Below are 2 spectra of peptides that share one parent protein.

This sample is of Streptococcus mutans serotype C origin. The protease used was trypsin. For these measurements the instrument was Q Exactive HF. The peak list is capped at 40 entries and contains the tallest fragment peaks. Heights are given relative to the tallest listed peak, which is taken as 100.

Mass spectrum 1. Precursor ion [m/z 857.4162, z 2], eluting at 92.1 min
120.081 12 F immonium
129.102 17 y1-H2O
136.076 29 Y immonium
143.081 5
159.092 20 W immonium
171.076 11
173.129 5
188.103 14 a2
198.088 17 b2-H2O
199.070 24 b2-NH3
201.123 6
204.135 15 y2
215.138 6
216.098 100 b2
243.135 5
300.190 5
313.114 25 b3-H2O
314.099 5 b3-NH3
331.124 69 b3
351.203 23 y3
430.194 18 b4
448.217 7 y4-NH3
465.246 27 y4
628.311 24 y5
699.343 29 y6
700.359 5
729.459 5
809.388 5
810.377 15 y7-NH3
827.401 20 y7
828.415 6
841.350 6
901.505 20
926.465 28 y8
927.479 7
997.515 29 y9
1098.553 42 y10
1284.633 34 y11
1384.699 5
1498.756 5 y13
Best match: NTDVWTAVQAYNFGK (high)

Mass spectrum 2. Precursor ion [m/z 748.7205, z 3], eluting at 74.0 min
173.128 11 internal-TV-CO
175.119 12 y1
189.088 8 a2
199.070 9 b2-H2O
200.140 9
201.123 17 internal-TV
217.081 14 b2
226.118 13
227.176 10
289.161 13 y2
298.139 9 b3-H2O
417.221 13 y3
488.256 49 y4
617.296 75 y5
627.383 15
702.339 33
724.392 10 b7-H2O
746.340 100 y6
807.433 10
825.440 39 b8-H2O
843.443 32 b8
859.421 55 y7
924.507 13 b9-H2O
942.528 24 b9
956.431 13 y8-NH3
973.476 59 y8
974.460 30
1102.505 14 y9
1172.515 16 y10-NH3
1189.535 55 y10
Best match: ESVKQGITVLSENLEEAQNR (high)

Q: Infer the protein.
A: Lysozyme family protein (IGS65_002845, A0AAX1K456).

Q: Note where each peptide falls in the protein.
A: ESVKQGITVLSENLEEAQNR (88-107), NTDVWTAVQAYNFGK (108-122).

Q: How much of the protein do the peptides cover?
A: The sequence coverage is 35 of 204 residues, equal to 17%.